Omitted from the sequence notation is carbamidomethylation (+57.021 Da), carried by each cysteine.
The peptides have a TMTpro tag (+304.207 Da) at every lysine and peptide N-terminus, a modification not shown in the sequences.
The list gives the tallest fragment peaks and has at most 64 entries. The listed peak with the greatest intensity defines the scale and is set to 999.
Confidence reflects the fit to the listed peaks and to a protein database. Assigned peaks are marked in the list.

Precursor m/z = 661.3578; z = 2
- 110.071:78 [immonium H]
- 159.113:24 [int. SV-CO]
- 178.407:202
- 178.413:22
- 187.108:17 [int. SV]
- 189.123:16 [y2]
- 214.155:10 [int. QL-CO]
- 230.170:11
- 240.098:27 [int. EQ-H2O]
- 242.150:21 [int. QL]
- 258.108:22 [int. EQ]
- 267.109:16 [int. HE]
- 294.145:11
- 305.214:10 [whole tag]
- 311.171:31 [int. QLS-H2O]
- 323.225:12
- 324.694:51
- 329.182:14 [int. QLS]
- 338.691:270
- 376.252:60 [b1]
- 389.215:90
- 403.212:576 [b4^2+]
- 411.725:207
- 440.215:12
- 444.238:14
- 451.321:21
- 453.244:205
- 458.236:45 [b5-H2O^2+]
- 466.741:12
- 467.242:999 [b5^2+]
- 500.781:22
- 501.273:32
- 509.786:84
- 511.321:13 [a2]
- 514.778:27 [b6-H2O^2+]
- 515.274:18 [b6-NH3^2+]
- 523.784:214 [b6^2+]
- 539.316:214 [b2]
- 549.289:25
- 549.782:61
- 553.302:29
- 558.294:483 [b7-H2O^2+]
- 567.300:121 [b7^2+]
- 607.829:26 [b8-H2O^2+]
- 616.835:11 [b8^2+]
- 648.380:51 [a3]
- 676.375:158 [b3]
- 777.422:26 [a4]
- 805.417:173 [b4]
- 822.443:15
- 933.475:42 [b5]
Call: AYHEQLSVA, secure, 99%
PTMs: only the fixed ones | Precursor error: +0.9 ppm | Share of listed intensity explained: 72% | Backbone bonds with an ion: 8 of 8 | Neutral mass: 1320.701 Da | Specificity: one end was not made by the enzyme

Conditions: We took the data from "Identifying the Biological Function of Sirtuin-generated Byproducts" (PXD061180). Material from Homo sapiens was analysed. Experimental condition: strain: HCT116; material: cell lysate; extract: soluble fraction after 48-58 °C heat gradient; multiplexed treatments: water control, O-acetyl-ADP-ribose, ADP-ribose, nicotinamide, NAD, AMP (1 mM each). Enzyme: trypsin. Fragmentation: HCD; instrument: Orbitrap Fusion Lumos.